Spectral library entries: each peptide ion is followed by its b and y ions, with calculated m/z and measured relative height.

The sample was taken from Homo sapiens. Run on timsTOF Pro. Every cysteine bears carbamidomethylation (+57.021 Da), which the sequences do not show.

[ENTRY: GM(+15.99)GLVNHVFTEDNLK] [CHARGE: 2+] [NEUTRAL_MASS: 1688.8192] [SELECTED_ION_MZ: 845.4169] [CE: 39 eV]
| ProductMz | Rel. Int. | annotation |
| :--- | :--- | :--- |
| 262.086 | 674 | b3+ |
| 374.240 | 686 | y3+ |
| 375.170 | 382 | b4+ |
| 474.238 | 562 | b5+ |
| 489.267 | 247 | y4+ |
| 866.425 | 596 | y7+ |
| 965.494 | 562 | y8+ |
| 971.477 | 483 | b9+ |
| 1201.567 | 1000 | b11+ |

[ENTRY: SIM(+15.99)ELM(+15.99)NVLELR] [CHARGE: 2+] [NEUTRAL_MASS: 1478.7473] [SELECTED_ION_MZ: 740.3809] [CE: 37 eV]
| ProductMz | Rel. Int. | annotation |
| :--- | :--- | :--- |
| 288.203 | 550 | y2+ |
| 348.159 | 473 | b3+ |
| 417.246 | 803 | y3+ |
| 477.201 | 577 | b4+ |
| 530.330 | 1000 | y4+ |
| 590.285 | 98 | b5+ |
| 629.398 | 439 | y5+ |
| 737.321 | 96 | b6+ |
| 743.441 | 835 | y6+ |
| 851.364 | 130 | b7+ |
| 890.476 | 532 | y7+ |
| 950.432 | 109 | b8+ |
| 1003.560 | 362 | y8+ |
| 1063.516 | 101 | b9+ |
| 1132.603 | 226 | y9+ |
| 1279.638 | 207 | y10+ |

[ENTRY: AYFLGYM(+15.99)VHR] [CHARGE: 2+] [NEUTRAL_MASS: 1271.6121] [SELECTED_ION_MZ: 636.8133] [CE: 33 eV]
| ProductMz | Rel. Int. | annotation |
| :--- | :--- | :--- |
| 235.108 | 889 | b2+ |
| 312.178 | 358 | y2+ |
| 382.176 | 1000 | b3+ |
| 411.246 | 667 | y3+ |
| 495.260 | 580 | b4+ |
| 552.282 | 346 | b5+ |
| 558.282 | 605 | y4+ |
| 721.345 | 729 | y5+ |
| 778.366 | 938 | y6+ |
| 891.451 | 531 | y7+ |
| 1038.519 | 568 | y8+ |

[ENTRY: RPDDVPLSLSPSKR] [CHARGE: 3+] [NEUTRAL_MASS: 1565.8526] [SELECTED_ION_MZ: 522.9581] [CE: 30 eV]
| ProductMz | Rel. Int. | annotation |
| :--- | :--- | :--- |
| 254.161 | 41 | b2+ |
| 287.669 | 107 | y5++ |
| 303.214 | 104 | y2+ |
| 340.672 | 96 | b6++ |
| 344.211 | 145 | y6++ |
| 369.188 | 92 | b3+ |
| 387.727 | 153 | y7++ |
| 390.246 | 112 | y3+ |
| 440.730 | 134 | b8++ |
| 444.269 | 18 | y8++ |
| 484.215 | 562 | b4+ |
| 487.299 | 703 | y4+ |
| 492.795 | 84 | y9++ |
| 540.788 | 111 | b10++ |
| 542.330 | 163 | y10++ |
| 574.331 | 627 | y5+ |
| 583.283 | 1000 | b5+ |
| 657.357 | 78 | y12++ |
| 680.336 | 92 | b6+ |
| 687.415 | 216 | y6+ |
| 774.447 | 358 | y7+ |
| 793.420 | 165 | b7+ |
| 880.452 | 135 | b8+ |
| 887.531 | 125 | y8+ |
| 984.584 | 35 | y9+ |
| 993.536 | 18 | b9+ |
| 1080.568 | 76 | b10+ |

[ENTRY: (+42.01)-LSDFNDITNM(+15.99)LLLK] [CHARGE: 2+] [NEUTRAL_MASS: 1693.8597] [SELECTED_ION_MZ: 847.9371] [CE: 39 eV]
| ProductMz | Rel. Int. | annotation |
| :--- | :--- | :--- |
| 243.134 | 427 | b2+ |
| 260.197 | 399 | y2+ |
| 358.161 | 1000 | b3+ |
| 373.281 | 410 | y3+ |
| 486.365 | 292 | y4+ |
| 505.229 | 405 | b4+ |
| 619.272 | 315 | b5+ |
| 633.400 | 281 | y5+ |
| 734.299 | 601 | b6+ |
| 747.443 | 365 | y6+ |
| 847.383 | 309 | b7+ |
| 848.491 | 798 | y7+ |
| 948.431 | 141 | b8+ |
| 961.575 | 376 | y8+ |
| 1062.474 | 489 | b9+ |
| 1076.602 | 365 | y9+ |
| 1190.645 | 236 | y10+ |
| 1209.509 | 90 | b10+ |
| 1322.593 | 141 | b11+ |
| 1337.713 | 522 | y11+ |
| 1435.677 | 112 | b12+ |
| 1452.740 | 303 | y12+ |

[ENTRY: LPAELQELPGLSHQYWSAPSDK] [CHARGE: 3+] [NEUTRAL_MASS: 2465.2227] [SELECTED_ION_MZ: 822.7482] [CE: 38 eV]
| ProductMz | Rel. Int. | annotation |
| :--- | :--- | :--- |
| 211.144 | 244 | b2+ |
| 262.140 | 251 | y2+ |
| 282.181 | 251 | b3+ |
| 349.172 | 461 | y3+ |
| 411.224 | 770 | b4+ |
| 446.225 | 1000 | y4+ |
| 517.262 | 848 | y5+ |
| 524.308 | 532 | b5+ |
| 541.251 | 288 | y9++ |
| 604.294 | 407 | y6+ |
| 609.781 | 658 | y10++ |
| 652.366 | 309 | b6+ |
| 653.297 | 271 | y11++ |
| 693.375 | 458 | b13++ |
| 709.839 | 251 | y12++ |
| 738.349 | 536 | y13++ |
| 757.404 | 193 | b14++ |
| 781.409 | 593 | b7+ |
| 786.876 | 525 | y14++ |
| 790.373 | 539 | y7+ |
| 838.936 | 471 | b15++ |
| 843.418 | 247 | y15++ |
| 894.493 | 210 | b8+ |
| 907.939 | 312 | y16++ |
| 931.975 | 176 | b16++ |
| 953.436 | 92 | y8+ |
| 971.968 | 302 | y17++ |
| 975.491 | 424 | b17++ |
| 991.546 | 210 | b9+ |
| 1011.010 | 220 | b18++ |
| 1028.510 | 275 | y18++ |
| 1048.567 | 149 | b10+ |
| 1059.536 | 136 | b19++ |
| 1081.495 | 159 | y9+ |
| 1093.032 | 532 | y19++ |
| 1128.550 | 522 | y20++ |
| 1160.566 | 309 | b21++ |
| 1161.651 | 166 | b11+ |
| 1177.077 | 41 | y21++ |
| 1218.554 | 112 | y10+ |
| 1248.683 | 105 | b12+ |
| 1305.586 | 190 | y11+ |
| 1385.742 | 153 | b13+ |
| 1475.691 | 92 | y13+ |
| 1572.744 | 85 | y14+ |

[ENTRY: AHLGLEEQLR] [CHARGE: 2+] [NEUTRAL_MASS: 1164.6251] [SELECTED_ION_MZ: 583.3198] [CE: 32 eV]
| ProductMz | Rel. Int. | annotation |
| :--- | :--- | :--- |
| 209.103 | 804 | b2+ |
| 288.203 | 1000 | y2+ |
| 322.187 | 667 | b3+ |
| 379.209 | 422 | b4+ |
| 416.262 | 755 | y3+ |
| 621.336 | 373 | b6+ |
| 674.347 | 363 | y5+ |
| 750.378 | 127 | b7+ |
| 787.431 | 451 | y6+ |
| 844.452 | 343 | y7+ |
| 957.536 | 392 | y8+ |
| 991.521 | 716 | b9+ |

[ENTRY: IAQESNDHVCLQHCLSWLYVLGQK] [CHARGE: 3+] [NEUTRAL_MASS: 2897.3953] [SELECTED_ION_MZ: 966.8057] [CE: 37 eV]
| ProductMz | Rel. Int. | annotation |
| :--- | :--- | :--- |
| 313.187 | 553 | b3+ |
| 332.193 | 511 | y3+ |
| 442.230 | 638 | b4+ |
| 445.277 | 755 | y4+ |
| 529.262 | 117 | b5+ |
| 698.320 | 681 | b12++ |
| 752.392 | 1000 | y12++ |
| 758.332 | 511 | b7+ |
| 766.849 | 691 | b13++ |
| 820.493 | 106 | y7+ |
| 846.865 | 606 | b14++ |
| 872.964 | 670 | y14++ |
| 895.390 | 776 | b8+ |
| 903.406 | 809 | b15++ |
| 946.923 | 734 | b16++ |
| 994.459 | 585 | b9+ |
| 1071.043 | 681 | y17++ |
| 1093.604 | 394 | y9+ |
| 1128.556 | 426 | y18++ |
| 1154.490 | 468 | b10+ |
| 1185.578 | 851 | y19++ |
| 1227.570 | 734 | b20++ |
| 1284.112 | 426 | b21++ |
| 1293.615 | 277 | y21++ |
| 1366.719 | 106 | y11+ |
| 1395.632 | 617 | b12+ |

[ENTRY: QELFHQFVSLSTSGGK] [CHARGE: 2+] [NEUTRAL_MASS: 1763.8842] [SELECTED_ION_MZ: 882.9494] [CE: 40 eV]
| ProductMz | Rel. Int. | annotation |
| :--- | :--- | :--- |
| 258.108 | 732 | b2+ |
| 261.156 | 163 | y3+ |
| 348.188 | 821 | y4+ |
| 371.193 | 1000 | b3+ |
| 449.235 | 342 | y5+ |
| 518.261 | 317 | b4+ |
| 536.267 | 618 | y6+ |
| 649.352 | 309 | y7+ |
| 655.320 | 203 | b5+ |
| 736.384 | 691 | y8+ |
| 783.378 | 423 | b6+ |
| 835.452 | 219 | y9+ |
| 930.447 | 325 | b7+ |
| 982.520 | 585 | y10+ |
| 1029.515 | 732 | b8+ |
| 1110.579 | 390 | y11+ |
| 1247.638 | 81 | y12+ |
| 1316.663 | 211 | b11+ |

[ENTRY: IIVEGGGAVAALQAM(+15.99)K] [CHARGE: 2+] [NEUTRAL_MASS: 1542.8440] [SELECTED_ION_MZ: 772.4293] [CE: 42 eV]
| ProductMz | Rel. Int. | annotation |
| :--- | :--- | :--- |
| 227.175 | 1000 | b2+ |
| 294.148 | 260 | y2+ |
| 326.244 | 917 | b3+ |
| 365.185 | 646 | y3+ |
| 455.286 | 562 | b4+ |
| 493.244 | 750 | y4+ |
| 512.308 | 458 | b5+ |
| 606.328 | 688 | y5+ |
| 626.351 | 625 | b7+ |
| 677.365 | 833 | y6+ |
| 697.388 | 615 | b8+ |
| 748.402 | 635 | y7+ |
| 847.471 | 688 | y8+ |
| 867.493 | 427 | b10+ |
| 975.529 | 385 | y10+ |
| 1032.551 | 469 | y11+ |
| 1089.572 | 635 | y12+ |
| 1218.615 | 104 | y13+ |
| 1317.683 | 427 | y14+ |

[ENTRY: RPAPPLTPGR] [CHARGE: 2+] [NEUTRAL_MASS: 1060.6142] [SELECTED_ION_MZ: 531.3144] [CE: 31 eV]
| ProductMz | Rel. Int. | annotation |
| :--- | :--- | :--- |
| 232.140 | 1000 | y2+ |
| 325.198 | 959 | b3+ |
| 329.193 | 622 | y3+ |
| 422.251 | 797 | b4+ |
| 430.241 | 757 | y4+ |
| 632.388 | 878 | b6+ |
| 640.378 | 459 | y6+ |
| 733.436 | 135 | b7+ |
| 737.430 | 541 | y7+ |
| 808.468 | 811 | y8+ |
| 887.510 | 135 | b9+ |
| 905.520 | 959 | y9+ |